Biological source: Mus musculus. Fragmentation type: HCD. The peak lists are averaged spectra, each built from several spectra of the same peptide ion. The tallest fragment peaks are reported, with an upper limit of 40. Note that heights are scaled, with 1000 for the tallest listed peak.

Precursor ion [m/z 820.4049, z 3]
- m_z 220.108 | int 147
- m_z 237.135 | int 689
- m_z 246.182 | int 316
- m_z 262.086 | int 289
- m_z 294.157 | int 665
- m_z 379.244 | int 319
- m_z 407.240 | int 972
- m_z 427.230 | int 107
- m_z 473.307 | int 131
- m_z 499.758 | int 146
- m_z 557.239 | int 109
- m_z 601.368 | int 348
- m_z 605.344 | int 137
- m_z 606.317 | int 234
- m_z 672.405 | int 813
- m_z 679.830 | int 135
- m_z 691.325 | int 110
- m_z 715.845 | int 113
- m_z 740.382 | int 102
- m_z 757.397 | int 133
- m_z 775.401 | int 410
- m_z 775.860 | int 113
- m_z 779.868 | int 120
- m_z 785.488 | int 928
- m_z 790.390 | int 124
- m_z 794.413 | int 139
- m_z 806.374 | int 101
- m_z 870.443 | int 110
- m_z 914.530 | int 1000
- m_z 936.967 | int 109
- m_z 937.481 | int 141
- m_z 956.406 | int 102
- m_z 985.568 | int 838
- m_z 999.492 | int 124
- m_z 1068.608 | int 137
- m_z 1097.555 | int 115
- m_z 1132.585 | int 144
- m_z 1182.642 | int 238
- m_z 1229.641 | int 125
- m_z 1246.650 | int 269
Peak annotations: y2 +VK at 246.182, y4 +QV at 473.307, y5 +Q at 601.368, y6 +A at 672.405, y7 +L at 785.488, y8 +E at 914.530, y9 +A at 985.568, y11 +NM[+15.9949] at 1246.650, b2 +VH at 237.135, b3 +G at 294.157, b4 +L at 407.240, b6 +PT at 605.344, y10-CH4SO at 1068.608, y11-CH4SO at 1182.642, a4 at 379.244, internal NM[+15.9949] at 262.086, internal AQQV at 427.230
Top candidate: VHGLPTTS[+79.9663]PSGVNM[+15.9949]AELAQQVVK
Chance of being right: 80%
Other contenders: VHGLPTT[+79.9663]SPSGVNM[+15.9949]AELAQQVVK (10%); VHGLPTTSPS[+79.9663]GVNM[+15.9949]AELAQQVVK (5%)
The doubt is over which residue is modified.
Source protein: Transcription factor EB (Tfeb, Q9R210)
Location: 324-346
Species: Mus musculus